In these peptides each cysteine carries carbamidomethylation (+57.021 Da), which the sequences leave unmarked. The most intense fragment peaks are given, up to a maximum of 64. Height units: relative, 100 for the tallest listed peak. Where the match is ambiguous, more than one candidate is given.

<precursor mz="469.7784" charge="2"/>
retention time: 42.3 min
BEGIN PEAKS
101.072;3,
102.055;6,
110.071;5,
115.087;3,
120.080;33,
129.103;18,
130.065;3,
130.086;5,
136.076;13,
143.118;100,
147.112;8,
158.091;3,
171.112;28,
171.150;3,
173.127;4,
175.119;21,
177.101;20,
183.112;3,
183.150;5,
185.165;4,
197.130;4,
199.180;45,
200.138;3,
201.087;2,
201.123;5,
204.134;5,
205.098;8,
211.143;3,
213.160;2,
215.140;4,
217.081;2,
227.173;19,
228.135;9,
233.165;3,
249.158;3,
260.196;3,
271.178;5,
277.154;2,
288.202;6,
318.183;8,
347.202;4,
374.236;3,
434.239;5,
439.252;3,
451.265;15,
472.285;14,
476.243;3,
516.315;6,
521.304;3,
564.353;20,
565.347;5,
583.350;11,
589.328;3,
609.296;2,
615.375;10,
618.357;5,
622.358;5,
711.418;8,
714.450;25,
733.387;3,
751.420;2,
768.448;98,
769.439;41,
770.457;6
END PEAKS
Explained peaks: {"imm. F": 120.080, "imm. Y": 136.076, "a2": 143.118, "y1-NH3": 158.091, "b2": 171.112, "y1": 175.119, "int. GF-CO": 177.101, "a3": 200.138, "int. GF": 205.098, "b3": 228.135, "int. LY-CO": 249.158, "y2-NH3": 271.178, "int. LY": 277.154, "y2": 288.202, "int. GFL": 318.183, "y3-NH3": 434.239, "y3": 451.265, "y4": 564.353, "y5": 711.418, "y6-NH3": 751.420, "y6": 768.448}
Proposed peptides:
  AVGFLYLR (prob. 99%)
Modified residues: none
Bonds covered: 6 of 7
Neutral mass: 937.542 Da
Order taken from the database: A1-V2

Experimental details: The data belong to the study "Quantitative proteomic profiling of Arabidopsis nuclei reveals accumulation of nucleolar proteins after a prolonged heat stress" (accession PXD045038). Sample species: Arabidopsis thaliana. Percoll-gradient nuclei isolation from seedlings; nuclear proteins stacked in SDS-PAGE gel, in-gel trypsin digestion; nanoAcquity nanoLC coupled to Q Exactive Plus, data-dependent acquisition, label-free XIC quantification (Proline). Sample details: strain: Col-0; material: seedling nuclei; time: 15-day-old seedlings; medium: MS medium with 1% sucrose; extract: nuclear protein extract. Proteins were proteolysed with trypsin. The peptides were measured on Q Exactive Plus.